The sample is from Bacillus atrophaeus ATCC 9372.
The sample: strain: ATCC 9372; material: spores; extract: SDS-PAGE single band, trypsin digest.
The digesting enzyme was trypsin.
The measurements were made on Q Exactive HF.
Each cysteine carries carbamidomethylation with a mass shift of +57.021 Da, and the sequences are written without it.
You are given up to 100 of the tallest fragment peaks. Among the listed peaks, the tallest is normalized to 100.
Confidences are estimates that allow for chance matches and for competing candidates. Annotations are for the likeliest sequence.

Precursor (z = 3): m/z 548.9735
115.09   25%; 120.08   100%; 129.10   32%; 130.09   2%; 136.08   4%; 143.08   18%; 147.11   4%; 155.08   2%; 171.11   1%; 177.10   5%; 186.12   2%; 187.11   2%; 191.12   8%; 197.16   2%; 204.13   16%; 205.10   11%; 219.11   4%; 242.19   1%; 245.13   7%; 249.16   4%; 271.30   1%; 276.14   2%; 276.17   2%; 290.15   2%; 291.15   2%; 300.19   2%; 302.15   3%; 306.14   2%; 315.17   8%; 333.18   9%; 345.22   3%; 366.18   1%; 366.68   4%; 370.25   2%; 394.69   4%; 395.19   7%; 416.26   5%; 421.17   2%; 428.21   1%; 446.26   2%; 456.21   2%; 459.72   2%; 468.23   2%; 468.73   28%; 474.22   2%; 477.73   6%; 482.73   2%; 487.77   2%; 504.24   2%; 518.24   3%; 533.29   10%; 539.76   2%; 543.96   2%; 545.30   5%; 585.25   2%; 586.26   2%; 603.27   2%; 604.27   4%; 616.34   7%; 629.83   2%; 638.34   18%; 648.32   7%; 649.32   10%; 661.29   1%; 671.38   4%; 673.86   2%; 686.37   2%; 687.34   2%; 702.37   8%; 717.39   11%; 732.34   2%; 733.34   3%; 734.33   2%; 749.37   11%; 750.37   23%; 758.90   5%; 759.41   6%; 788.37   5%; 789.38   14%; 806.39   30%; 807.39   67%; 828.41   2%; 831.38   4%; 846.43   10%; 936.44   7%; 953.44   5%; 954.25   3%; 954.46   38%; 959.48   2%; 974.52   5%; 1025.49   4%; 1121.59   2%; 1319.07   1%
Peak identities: {"y3 +LGR": 345.22, "y4 +A": 416.26, "y5 +E": 545.30, "y6 +A": 616.34, "y7 +T": 717.39, "y8 +E": 846.43, "y9 +K": 974.52, "y9++": 487.77, "y10 +F": 1121.59, "y12++ +PG": 638.34, "y13++ +A": 673.86, "y14++ +G": 702.37, "y15++ +L": 758.90, "b2 +KL": 242.19, "b4 +GA": 370.25, "b7 +PGF": 671.38, "y8-H2O": 828.41, "y12-NH3++": 629.83, "internal PGF": 302.15, "immonium F": 120.08, "y15++ isotope": 759.41}
Proposed peptide: KLGAPGFKETAEALGR (prob. 99%)
Elemental formula: C73H121N21O22
Calculated mass: 1643.8995 Da
Error: -0.5 ppm
Share of listed intensity explained: 28%
Bonds covered: 12 of 15
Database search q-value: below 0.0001
Observed mass: 1643.899 Da
Likely interfering peptide: AAFGTDSLEGK, charge 2, m/z 548.27; its peaks: b2 143.08, y1 147.11, y2 204.13, b3 290.15, y3 333.18, y5 533.29, y6 648.32, y7 749.37, y8 806.39